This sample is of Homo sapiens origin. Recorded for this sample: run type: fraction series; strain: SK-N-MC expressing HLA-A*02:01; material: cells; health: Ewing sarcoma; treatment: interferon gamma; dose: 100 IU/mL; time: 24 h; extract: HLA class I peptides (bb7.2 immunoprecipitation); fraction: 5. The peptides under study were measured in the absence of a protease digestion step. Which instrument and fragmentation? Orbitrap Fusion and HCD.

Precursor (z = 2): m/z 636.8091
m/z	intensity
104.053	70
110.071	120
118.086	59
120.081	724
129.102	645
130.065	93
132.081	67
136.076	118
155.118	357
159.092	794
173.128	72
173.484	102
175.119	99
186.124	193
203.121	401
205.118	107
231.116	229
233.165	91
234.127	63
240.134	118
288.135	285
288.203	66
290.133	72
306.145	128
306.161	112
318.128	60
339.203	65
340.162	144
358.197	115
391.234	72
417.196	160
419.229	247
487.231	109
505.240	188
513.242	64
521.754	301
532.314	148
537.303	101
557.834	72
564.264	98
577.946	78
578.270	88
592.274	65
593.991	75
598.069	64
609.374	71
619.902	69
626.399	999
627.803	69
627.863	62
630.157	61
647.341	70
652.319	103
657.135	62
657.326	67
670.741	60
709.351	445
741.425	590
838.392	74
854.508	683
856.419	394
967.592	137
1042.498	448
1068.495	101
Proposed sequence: VMWFGDGKFSV [0.99]
Elemental formula: C61H85N13O15S | Precursor mass error: +2.2 ppm | Matched intensity: 39% | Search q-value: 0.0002 | Protein: DNA (cytosine-5)-methyltransferase 3A (DNMT3A, Q9Y6K1) | Measured neutral mass: 1271.604 Da | Order not fixed by the main ion series: V1-M2, G5-D6, G7-F9
Fragment assignments:
- immonium M, 104.053
- y1, 118.086
- immonium F, 120.081
- immonium W, 159.092
- a2, 203.121
- y2, 205.118
- b2, 231.116
- b3, 417.196
- y9-17^2+, 513.242
- y9^2+, 521.754
- y5, 537.303
- b4, 564.264
- b10^2+, 578.270
- precursor-18^2+, 627.803
- y7, 709.351
- y8, 856.419
- y9, 1042.498
- b9, 1068.495